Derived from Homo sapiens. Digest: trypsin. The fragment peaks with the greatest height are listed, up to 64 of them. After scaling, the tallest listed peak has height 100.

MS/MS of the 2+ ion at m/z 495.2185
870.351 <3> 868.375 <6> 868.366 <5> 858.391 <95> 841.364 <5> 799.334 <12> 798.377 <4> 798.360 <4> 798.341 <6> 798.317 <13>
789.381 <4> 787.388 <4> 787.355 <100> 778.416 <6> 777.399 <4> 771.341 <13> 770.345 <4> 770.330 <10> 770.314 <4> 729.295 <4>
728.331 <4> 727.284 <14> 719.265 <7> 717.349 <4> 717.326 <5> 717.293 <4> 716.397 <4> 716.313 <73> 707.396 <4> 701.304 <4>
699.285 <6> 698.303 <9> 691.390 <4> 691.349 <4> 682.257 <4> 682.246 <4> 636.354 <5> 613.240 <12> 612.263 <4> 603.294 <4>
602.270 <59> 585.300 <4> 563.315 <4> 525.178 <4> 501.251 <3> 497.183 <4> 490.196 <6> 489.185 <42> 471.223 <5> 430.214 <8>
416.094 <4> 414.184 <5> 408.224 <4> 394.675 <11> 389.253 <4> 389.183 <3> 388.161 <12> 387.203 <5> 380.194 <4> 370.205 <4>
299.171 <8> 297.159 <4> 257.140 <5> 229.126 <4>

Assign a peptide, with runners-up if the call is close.
1. MAANLY[Phospho]AR [99%]

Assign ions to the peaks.
229.126 = y2-NH3 | 299.171 = internal-ANL | 388.161 = b4 | 489.185 = y3 | 501.251 = b5 | 602.270 = y4 | 699.285 = y5-NH3 | 716.313 = y5 | 770.330 = y6-NH3 | 787.355 = y6 | 841.364 = y7-NH3 | 858.391 = y7